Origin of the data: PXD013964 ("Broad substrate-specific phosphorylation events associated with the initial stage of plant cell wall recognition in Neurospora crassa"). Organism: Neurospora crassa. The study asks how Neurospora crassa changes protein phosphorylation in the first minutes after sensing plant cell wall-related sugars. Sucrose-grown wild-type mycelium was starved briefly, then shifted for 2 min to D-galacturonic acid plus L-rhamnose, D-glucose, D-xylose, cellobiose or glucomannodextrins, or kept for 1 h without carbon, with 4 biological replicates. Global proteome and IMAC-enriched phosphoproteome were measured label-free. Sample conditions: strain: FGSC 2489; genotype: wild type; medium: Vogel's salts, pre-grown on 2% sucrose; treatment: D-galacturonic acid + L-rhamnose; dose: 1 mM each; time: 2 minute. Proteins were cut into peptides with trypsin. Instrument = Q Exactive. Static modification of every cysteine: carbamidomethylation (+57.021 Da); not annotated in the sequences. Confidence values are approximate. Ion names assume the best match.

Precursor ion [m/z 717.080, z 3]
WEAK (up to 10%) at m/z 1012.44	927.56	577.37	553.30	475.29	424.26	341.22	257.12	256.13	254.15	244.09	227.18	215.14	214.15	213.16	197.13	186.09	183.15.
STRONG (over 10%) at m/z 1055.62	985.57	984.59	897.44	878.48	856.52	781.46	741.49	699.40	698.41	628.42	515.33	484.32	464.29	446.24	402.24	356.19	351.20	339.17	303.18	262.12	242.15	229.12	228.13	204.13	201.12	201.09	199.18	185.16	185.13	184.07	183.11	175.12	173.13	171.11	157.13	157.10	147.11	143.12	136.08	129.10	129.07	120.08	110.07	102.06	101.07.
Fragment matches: 101.07 [imm Q] | 102.06 [imm E] | 143.12 [a2] | 171.11 [b2] | 175.12 [y1] | 228.13 [b3] | 242.15 [AVA internal] | 244.09 [GAD internal] | 257.12 [GQA internal] | 303.18 [y2] | 339.17 [b4-NH3] | 341.22 [LVQ internal] | 356.19 [b4] | 402.24 [y3] | 464.29 [y8²⁺] | 515.33 [y4] | 628.42 [y5] | 741.49 [y6] | 781.46 [b9] | 856.52 [y7] | 927.56 [y8] | 984.59 [y9] | 1055.62 [y10]
Best hit: GIGQAVAIALAEAGADILLVQR (99%)
Modifications: none; Formula: C95H165N27O29; Calculated mass: 2148.2267 Da; Cleavages seen: 14 of 21; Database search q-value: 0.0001; Protein match: 2-deoxy-D-gluconate 3-dehydrogenase (NCU01904, Q7SHA2); Protein positions: 41-62; Taxon: Neurospora crassa; Measured neutral mass: 2148.218 Da